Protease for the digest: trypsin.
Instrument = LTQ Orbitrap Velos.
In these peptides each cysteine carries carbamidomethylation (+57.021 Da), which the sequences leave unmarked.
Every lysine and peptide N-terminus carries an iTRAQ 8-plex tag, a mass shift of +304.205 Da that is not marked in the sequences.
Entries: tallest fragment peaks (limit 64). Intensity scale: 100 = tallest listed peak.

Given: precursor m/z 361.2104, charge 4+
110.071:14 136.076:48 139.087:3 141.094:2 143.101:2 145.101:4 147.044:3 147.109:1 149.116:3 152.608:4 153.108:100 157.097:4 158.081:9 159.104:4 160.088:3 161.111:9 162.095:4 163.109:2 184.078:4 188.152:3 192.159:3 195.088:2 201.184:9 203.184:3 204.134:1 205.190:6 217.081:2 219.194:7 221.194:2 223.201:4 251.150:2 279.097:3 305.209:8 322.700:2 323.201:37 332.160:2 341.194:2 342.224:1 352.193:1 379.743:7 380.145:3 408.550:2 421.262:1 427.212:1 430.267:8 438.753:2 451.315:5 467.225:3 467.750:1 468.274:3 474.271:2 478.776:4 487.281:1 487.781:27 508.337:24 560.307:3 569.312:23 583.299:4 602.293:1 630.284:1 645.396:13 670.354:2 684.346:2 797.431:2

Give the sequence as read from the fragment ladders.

Neutral mass 1440.812 Da (precursor m/z 361.2104, 4+).

y ions in order from the C-terminus, measured from water plus a proton (19.018):
y1 451.315: +432.297 = K(+304.21)
y2 508.337: +57.022 = G
y3 645.396: +137.059 = H
Going from the last y ion to the whole peptide (MH+): 796.42 = residues left unassigned

b series (read from the N-terminus; start 1.007, a proton):
b1 468.274: +467.267 = Y with the terminal +304.21
b2 583.299: +115.025 = D
b3 684.346: +101.047 = T
b4 797.431: +113.085 = L/I
From the final b ion to the full peptide (MH+, water subtracted): 626.38 = residues left unassigned

The peptide that matches is YDTIHGK, with a calculated mass of 1440.819 Da. The mass differences alone cannot distinguish L from I.

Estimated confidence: very high
Fragment annotation:
mz,ion
110.07,imm(H)
136.08,imm(Y)
195.09,int. HG
217.08,int. DT
251.15,int. IH
305.21,whole tag
323.20,y3++
379.74,y4++
421.26,y5-H2O++
430.27,y5++
451.32,y1
467.23,int. DTIH
467.75,b5++
468.27,b1
478.78,y6-H2O++
487.78,y6++
508.34,y2
583.30,b2
645.40,y3
684.35,b3
797.43,b4